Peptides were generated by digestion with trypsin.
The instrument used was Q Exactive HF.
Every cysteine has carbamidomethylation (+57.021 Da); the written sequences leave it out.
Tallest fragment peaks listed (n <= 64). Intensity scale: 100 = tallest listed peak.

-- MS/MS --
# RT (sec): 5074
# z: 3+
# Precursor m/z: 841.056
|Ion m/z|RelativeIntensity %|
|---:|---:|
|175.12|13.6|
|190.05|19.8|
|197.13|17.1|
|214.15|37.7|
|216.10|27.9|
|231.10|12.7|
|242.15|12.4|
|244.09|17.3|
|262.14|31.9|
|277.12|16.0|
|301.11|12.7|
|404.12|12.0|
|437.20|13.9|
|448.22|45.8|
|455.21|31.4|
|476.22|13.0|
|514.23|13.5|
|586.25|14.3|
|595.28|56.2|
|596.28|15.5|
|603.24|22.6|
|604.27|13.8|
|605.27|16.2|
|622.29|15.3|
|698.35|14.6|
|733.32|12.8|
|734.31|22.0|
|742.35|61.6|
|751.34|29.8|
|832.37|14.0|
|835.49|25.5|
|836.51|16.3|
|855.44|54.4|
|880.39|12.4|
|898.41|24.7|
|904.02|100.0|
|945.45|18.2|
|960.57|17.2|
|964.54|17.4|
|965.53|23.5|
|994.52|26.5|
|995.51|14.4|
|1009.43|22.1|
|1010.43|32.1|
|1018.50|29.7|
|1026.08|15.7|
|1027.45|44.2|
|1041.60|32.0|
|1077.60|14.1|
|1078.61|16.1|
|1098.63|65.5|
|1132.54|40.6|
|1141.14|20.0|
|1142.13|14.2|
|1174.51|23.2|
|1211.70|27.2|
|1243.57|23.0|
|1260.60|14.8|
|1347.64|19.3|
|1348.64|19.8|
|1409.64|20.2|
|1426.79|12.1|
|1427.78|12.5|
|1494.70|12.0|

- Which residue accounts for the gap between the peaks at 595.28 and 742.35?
  The gap amounts to 147.07; the matching residue is phenylalanine (F) at residue mass 147.07.

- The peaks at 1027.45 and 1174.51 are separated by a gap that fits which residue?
  Taking the difference yields 147.06, in agreement with phenylalanine (F), residue mass 147.07.

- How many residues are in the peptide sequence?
  The peptide is 19 residues long.

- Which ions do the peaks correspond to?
  262.14 (y2), 448.22 (y3), 595.28 (y4), 742.35 (y5), 855.44 (y6), 1018.50 (y7), 1132.54 (y8), 1260.60 (y9), 1347.64 (y10), 1494.70 (y11), 622.29 (b5), 751.34 (b6), 898.41 (b7), 1027.45 (b8), 514.23 (b8++), 1174.51 (b9), 216.10 (y3-NH3++), 1243.57 (y9-NH3), 476.22 (b4-NH3), 605.27 (b5-NH3), 733.32 (b6-H2O), 734.31 (b6-NH3), 880.39 (b7-H2O), 1009.43 (b8-H2O), 1010.43 (b8-NH3), 277.12 (internal EF), 1348.64 (y10 isotope)

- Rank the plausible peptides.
  QHNLEEFEFSQNYLFFWDK (prob. 0.99)

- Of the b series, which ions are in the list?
  b5, b6, b7, b8 and b9.

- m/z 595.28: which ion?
  At m/z 595.28: y4, corresponding to the last 4 residues (FWDK), charge 1+.